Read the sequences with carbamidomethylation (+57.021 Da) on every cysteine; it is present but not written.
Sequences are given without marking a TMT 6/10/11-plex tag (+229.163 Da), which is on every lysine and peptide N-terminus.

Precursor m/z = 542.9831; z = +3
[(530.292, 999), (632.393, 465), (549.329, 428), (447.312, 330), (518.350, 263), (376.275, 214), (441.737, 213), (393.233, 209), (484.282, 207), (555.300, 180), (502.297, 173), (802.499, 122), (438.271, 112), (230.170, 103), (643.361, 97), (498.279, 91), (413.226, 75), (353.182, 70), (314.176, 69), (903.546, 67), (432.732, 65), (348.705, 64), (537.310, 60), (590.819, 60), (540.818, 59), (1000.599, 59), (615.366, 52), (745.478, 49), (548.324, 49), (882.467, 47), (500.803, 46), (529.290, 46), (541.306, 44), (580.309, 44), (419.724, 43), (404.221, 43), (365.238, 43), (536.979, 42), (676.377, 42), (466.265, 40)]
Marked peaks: 376.28 is y_1 +K, 447.31 is y_2 +A, 518.35 is y_3 +A, 632.39 is y_4 +N, 745.48 is y_5 +I, 802.50 is y_6 +G, 903.55 is y_7 +T, 1000.60 is y_8 +P, 500.80 is y_8^2+, 549.33 is y_9^2+ +P, 393.23 is b_1 +Y, 530.29 is b_2 +H, 314.18 is b_3^2+ +P, 413.23 is b_5^2+ +PT, 882.47 is b_6 +G, 441.74 is b_6^2+, 498.28 is b_7^2+ +I, 555.30 is b_8^2+ +N, 590.82 is b_9^2+ +A, 615.37 is y_4-NH3, 540.82 is y_9-NH3^2+, 404.22 is b_5-H2O^2+, 432.73 is b_6-H2O^2+, 365.24 is a_1, 502.30 is a_2, 536.98 is p-H2O^3+, 537.31 is p-NH3^3+, 353.18 is int(PPTG), 466.27 is int(PPTGI), 580.31 is int(PPTGIN), 230.17 is whole tag
Best candidate: YHPPTGINAAK, probability 99%
Formula: C69[13C]8H121N17[15N]2O19; Calculated monoisotopic mass: 1625.9295 Da; Error: -1.3 ppm; Explained intensity: 87%; Bond coverage: 10 of 10; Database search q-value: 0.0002; Measured neutral mass: 1625.927 Da; Order not fixed by the main ion series: none

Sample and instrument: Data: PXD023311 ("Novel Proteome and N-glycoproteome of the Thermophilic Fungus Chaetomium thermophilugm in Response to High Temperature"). Taxon: Thermochaetoides thermophila. Recorded for this sample: strain: CGMCC 3.17990; material: mycelium; medium: CCM medium; time: 3 days growth; temperature: 30, 50 and 55 °C mixed in one TMT set; fraction: 15. Cleaved with trypsin. MS/MS on Q Exactive Plus, fragmentation by HCD.